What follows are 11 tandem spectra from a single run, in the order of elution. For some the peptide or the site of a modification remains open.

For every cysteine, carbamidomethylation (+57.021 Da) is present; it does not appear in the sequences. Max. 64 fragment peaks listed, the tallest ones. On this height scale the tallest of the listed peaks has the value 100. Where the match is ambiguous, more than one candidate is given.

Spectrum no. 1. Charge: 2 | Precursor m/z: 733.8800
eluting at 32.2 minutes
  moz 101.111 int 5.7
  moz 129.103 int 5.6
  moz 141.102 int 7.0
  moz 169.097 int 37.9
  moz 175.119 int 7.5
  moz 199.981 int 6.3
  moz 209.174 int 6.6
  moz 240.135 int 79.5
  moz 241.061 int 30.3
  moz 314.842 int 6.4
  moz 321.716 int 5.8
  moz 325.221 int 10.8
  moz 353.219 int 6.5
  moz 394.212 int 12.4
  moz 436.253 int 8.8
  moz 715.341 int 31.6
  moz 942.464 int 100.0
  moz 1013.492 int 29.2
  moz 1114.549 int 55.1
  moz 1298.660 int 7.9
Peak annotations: 141.102 = a2, 169.097 = b2, 175.119 = y1, 240.135 = b3, 325.221 = a4, 353.219 = b4, 436.253 = b5-H2O, 942.464 = y8, 1013.492 = y9, 1114.549 = y10, 1298.660 = y12
First choice: PAALTAPTSQEQPR (prob. 90%)
Formula: C62H103N19O22
Calculated monoisotopic mass: 1465.7525 Da
Bond coverage: 6 of 13
Source protein: Isocitrate dehydrogenase [NADP], mitochondrial (IDH2, P48735)
Order not fixed by the main ion series: P1-A2, P7-P13

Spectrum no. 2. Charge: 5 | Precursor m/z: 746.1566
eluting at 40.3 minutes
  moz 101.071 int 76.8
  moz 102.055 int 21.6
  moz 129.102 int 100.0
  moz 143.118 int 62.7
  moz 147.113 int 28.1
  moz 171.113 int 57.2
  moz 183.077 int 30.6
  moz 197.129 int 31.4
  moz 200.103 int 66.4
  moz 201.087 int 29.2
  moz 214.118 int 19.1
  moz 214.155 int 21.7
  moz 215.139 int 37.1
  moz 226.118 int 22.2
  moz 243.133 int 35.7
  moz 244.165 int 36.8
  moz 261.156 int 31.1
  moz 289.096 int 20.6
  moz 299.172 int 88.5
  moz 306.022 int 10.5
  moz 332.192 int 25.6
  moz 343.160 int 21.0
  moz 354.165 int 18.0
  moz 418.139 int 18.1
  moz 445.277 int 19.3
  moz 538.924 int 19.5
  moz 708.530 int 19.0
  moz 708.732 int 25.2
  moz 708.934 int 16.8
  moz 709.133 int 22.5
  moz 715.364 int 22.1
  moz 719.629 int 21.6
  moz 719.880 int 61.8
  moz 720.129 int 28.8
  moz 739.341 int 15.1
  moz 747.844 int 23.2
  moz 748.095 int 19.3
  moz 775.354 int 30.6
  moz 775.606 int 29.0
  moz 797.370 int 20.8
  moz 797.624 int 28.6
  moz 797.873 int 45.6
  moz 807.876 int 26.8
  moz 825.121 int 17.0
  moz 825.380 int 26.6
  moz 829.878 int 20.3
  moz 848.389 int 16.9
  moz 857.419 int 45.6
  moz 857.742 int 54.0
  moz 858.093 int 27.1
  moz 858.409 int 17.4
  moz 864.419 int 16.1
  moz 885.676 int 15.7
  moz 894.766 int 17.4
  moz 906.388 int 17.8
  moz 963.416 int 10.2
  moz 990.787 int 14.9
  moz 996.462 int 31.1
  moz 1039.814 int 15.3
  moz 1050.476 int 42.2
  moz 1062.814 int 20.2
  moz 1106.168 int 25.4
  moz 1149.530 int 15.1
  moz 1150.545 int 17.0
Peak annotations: 101.071 = Q immonium, 102.055 = E immonium, 129.102 = y1-H2O, 143.118 = a2, 147.113 = y1, 171.113 = b2, 261.156 = y2, 299.172 = b3, 332.192 = y3, 445.277 = y4, 538.924 = y14^3+, 739.341 = y13^2+, 807.876 = y14^2+, 848.389 = y7, 864.419 = y15^2+, 963.416 = y8, 996.462 = y25^3+, 1062.814 = y27^3+
First choice: VAQLEAQCQE(me)PCKDTVQIHDITGKDCQDIANK (prob. 10%); VAQLE(me)AQCQEPCKDTVQIHDITGKDCQDIANK (prob. 10%); VAQLEAQCQEPCKD(me)TVQIHDITGKDCQDIANK (prob. 10%); VAQLEAQCQEPCK(me)DTVQIHDITGKDCQDIANK (prob. 5%); none of these (prob. 65%)

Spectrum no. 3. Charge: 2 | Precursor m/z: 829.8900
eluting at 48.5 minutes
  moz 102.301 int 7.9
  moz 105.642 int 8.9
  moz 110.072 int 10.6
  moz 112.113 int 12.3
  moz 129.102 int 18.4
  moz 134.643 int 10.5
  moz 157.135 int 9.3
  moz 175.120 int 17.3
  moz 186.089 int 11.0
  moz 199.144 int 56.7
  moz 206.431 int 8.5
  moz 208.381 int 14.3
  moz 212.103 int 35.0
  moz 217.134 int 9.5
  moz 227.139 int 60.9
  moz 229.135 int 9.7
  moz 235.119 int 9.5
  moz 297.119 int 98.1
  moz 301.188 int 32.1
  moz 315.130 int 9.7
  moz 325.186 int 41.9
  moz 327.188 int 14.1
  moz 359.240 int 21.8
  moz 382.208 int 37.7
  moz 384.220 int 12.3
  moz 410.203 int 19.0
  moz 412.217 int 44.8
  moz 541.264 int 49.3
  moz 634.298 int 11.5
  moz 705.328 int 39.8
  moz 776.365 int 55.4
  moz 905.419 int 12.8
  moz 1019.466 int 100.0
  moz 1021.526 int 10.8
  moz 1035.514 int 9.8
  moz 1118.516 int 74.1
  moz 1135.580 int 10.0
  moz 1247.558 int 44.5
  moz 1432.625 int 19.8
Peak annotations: 112.113 = a1, 175.120 = y1, 186.089 = int GQ, 199.144 = a2, 227.139 = b2, 297.119 = int GQE-H2O, 315.130 = int GQE, 359.240 = y3, 412.217 = b4, 541.264 = b5, 634.298 = y5, 705.328 = y6, 776.365 = y7, 905.419 = y8, 1019.466 = y9, 1118.516 = y10, 1247.558 = y11, 1432.625 = y13
First choice: (+26)-ISGQEVNEAACDIAR (prob. 85%); none of these (prob. 15%)
Calculated monoisotopic mass: 1657.7730 Da
Bond coverage: 10 of 14
Source protein: Betaine--homocysteine S-methyltransferase 1 (BHMT, Q93088)
Order not fixed by the main ion series: I1-S2, G3-Q4, C11-D12, I13-A14

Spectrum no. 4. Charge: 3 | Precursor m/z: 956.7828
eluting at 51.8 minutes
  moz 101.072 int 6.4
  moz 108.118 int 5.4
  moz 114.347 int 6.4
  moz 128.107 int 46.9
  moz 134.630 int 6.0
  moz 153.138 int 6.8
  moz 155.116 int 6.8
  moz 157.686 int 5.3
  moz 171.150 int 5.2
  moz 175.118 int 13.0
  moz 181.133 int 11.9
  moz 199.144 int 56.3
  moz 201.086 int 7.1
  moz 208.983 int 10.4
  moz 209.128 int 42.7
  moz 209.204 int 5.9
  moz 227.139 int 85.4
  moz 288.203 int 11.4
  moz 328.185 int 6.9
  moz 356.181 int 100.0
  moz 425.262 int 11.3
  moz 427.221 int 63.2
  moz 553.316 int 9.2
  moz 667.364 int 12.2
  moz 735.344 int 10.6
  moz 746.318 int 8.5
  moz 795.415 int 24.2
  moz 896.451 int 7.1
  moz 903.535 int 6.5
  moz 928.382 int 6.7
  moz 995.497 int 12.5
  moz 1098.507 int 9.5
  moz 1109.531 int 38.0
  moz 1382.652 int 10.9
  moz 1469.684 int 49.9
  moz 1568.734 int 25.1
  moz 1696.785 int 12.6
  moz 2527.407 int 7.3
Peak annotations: 101.072 = Q immonium, 128.107 = a1, 175.118 = y1, 199.144 = a2, 201.086 = int AE, 209.128 = b2-H2O, 227.139 = b2, 288.203 = y2, 328.185 = a3, 356.181 = b3, 425.262 = y3, 427.221 = b4, 553.316 = y4, 667.364 = y5, 735.344 = y12^2+, 795.415 = y6, 896.451 = y15-H2O^2+, 928.382 = b9-NH3, 995.497 = y8, 1109.531 = y9, 1382.652 = y11, 1469.684 = y12, 1568.734 = y13, 1696.785 = y14
First choice: (ac)-LAEAMDSGQNLQVSCLNAEQNQHLR (prob. 90%)
Formula: C116H190N38O43S2
Calculated monoisotopic mass: 2867.3290 Da
Bond coverage: 15 of 24
Source protein: Hydroxyproline dehydrogenase (PRODH2, Q9UF12)
Order not fixed by the main ion series: L1-A2, M5-L11, C15-L16, A18-E19

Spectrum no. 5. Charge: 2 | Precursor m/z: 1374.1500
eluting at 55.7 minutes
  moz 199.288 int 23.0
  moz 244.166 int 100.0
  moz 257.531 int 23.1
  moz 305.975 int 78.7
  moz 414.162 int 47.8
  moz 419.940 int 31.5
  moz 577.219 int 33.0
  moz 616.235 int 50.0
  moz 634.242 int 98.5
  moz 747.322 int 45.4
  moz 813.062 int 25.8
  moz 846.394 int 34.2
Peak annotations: 244.166 = y2, 414.162 = b4, 577.219 = b5, 616.235 = b6-H2O, 634.242 = b6, 747.322 = b7, 846.394 = b8
First choice: (ac)-EGGQYGLVAACAAGGQGHAMIVEAYPK (prob. 40%); none of these (prob. 60%)

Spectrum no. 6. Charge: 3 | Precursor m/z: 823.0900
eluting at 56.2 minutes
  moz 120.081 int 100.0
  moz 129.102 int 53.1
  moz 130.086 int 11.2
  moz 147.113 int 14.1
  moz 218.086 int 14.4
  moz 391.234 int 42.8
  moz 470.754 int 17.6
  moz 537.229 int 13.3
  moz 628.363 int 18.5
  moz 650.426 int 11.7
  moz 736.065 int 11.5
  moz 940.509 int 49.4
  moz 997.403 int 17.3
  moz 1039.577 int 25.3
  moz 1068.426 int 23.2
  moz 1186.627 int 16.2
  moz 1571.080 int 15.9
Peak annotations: 120.081 = F immonium, 129.102 = y1-H2O, 130.086 = y1-NH3, 147.113 = y1, 470.754 = b10^2+, 537.229 = y4, 628.363 = b6, 940.509 = b10, 997.403 = y8, 1039.577 = b11, 1068.426 = y9, 1186.627 = b12
First choice: ATDVKLPSGAVFVIANSCVEM(ox)NK selected as M+1 (prob. 90%)
Formula: C106H176N28O35S2
Calculated monoisotopic mass: 2465.2294 Da
Bond coverage: 8 of 22
Source protein: N-acetylgalactosamine kinase (GALK2, Q01415)
Order not fixed by the main ion series: A1-L6, P7-A10, V13-I14, N16-V19, E20-N22

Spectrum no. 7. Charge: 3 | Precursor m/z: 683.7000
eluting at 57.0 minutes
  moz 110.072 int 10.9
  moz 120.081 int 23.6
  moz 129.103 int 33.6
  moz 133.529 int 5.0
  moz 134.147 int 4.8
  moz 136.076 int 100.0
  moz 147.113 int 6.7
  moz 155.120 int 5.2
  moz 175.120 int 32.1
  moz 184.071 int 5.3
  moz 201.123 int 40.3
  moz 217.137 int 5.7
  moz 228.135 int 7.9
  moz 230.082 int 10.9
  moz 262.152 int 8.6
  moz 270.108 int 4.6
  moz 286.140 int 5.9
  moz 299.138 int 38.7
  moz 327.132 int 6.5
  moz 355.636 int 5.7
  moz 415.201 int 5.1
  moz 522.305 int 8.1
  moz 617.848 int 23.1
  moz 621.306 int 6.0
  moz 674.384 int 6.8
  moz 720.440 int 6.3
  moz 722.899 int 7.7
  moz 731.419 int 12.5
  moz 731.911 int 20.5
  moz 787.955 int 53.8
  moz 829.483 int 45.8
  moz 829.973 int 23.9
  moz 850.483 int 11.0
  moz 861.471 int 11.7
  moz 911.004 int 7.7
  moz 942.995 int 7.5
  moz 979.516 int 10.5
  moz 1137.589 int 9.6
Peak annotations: 136.076 = Y immonium, 175.120 = y1, 228.135 = int LN, 299.138 = a2, 327.132 = b2, 617.848 = y10^2+, 674.384 = y11^2+, 720.440 = y5, 722.899 = y12-NH3^2+, 731.419 = y12^2+, 787.955 = y13^2+, 861.471 = y14^2+, 911.004 = y15-CH4SO^2+, 942.995 = y15^2+
First choice: YYM(ox)LNIEAAKDLLYRR selected as M+1 (prob. 99%)
Formula: C93H146N24O26S
Calculated monoisotopic mass: 2047.0561 Da
Bond coverage: 8 of 15
Source protein: Sorting nexin-5 (SNX5, Q9Y5X3)
Order not fixed by the main ion series: E7-D11, L12-R15

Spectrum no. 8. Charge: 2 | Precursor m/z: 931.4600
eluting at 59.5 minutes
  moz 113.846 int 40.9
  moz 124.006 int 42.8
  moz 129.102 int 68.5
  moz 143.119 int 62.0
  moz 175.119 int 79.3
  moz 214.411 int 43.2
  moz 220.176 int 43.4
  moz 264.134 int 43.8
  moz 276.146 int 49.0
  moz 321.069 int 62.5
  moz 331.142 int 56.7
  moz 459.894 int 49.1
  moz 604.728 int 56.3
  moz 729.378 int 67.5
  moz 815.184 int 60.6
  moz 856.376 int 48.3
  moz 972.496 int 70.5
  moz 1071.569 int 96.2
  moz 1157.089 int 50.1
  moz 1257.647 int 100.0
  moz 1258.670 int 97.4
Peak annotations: 143.119 = a2, 175.119 = y1, 321.069 = int CC, 331.142 = b3, 729.378 = y5, 972.496 = y7, 1071.569 = y8, 1257.647 = y10
First choice: AVCCLSVVKDYMLFR selected as M+1 (prob. 90%)
Formula: C82H133N21O22S3
Calculated monoisotopic mass: 1859.9096 Da
Bond coverage: 6 of 14
Source protein: THUMP domain-containing protein 1 (THUMPD1, Q9NXG2)
Order not fixed by the main ion series: A1-C3, C4-L5, S6-V7, K9-D10, Y11-F14

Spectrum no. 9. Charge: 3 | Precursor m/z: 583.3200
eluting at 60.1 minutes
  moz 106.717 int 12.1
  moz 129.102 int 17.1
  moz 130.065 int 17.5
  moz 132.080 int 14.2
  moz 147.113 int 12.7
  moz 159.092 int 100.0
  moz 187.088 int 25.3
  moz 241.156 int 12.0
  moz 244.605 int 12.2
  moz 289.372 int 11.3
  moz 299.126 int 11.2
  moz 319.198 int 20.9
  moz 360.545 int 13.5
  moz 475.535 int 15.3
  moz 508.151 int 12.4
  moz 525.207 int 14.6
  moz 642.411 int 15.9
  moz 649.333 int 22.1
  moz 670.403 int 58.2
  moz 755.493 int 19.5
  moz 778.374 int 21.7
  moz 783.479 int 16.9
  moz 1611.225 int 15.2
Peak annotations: 129.102 = y1-H2O, 147.113 = y1, 159.092 = W immonium, 319.198 = y3, 642.411 = a5, 649.333 = y6, 670.403 = b5, 755.493 = a6, 778.374 = y7, 783.479 = b6
First choice: LRTLWIWECGITAK selected as M+1 (prob. 90%)
Formula: C81H127N21O20S
Calculated monoisotopic mass: 1745.9287 Da
Bond coverage: 6 of 13
Source protein: Ribonuclease inhibitor (RNH1, P13489)
Order not fixed by the main ion series: L1-W5, C9-I11, T12-A13

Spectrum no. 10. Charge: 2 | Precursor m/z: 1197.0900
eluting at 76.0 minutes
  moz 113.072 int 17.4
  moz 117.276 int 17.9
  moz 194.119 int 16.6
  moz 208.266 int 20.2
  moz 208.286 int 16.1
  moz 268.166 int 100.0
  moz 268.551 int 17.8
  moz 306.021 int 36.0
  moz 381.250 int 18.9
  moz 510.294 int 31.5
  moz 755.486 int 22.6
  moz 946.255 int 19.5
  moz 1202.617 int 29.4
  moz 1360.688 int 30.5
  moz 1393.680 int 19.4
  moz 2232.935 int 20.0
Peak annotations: 268.166 = b2, 381.250 = b3, 510.294 = b4, 755.486 = y7, 1202.617 = y11, 1360.688 = y13
First choice: (+26)-LQLEYCSLSAASCEPLASVLR (prob. 40%); none of these (prob. 60%)

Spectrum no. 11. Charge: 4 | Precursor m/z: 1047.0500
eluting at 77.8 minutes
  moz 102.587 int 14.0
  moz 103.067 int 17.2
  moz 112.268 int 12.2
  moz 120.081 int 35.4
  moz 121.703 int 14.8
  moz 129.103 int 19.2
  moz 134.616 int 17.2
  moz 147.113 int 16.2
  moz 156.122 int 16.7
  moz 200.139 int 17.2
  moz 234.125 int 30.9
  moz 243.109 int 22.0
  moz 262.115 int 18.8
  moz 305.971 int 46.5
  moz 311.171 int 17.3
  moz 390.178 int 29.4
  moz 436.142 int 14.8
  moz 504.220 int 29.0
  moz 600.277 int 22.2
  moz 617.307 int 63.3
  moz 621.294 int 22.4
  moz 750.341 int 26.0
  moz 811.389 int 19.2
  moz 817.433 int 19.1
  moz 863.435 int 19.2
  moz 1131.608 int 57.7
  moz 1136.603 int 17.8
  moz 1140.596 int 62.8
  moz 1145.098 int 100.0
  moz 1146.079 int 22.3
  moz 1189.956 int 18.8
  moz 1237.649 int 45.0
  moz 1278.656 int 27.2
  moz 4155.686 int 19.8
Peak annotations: 120.081 = F immonium, 129.103 = y1-H2O, 147.113 = y1, 234.125 = a2, 243.109 = int QN, 262.115 = b2, 390.178 = b3, 504.220 = b4, 600.277 = b5-NH3, 617.307 = b5, 621.294 = y6, 750.341 = y7, 863.435 = y8, 1136.603 = y21-NH3^2+, 1140.596 = y32^3+, 1145.098 = y21^2+, 1237.649 = y11
First choice: NFQNIFPPSATLHLSNIPPSVTVDDLKNLFIEAGCSVK selected as M+2 (prob. 80%); NFQNIFPPSATLHLSN(deam)IPPSVTVDDLKNLFIEAGCSVK selected as M+1 (prob. 10%)
Source protein: Polypyrimidine tract-binding protein 3 (PTBP3, O95758)

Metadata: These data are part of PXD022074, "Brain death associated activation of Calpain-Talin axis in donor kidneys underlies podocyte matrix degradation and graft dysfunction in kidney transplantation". The specimen is from Homo sapiens. The protease here was trypsin. Mass spectrometer used: Q Exactive HF.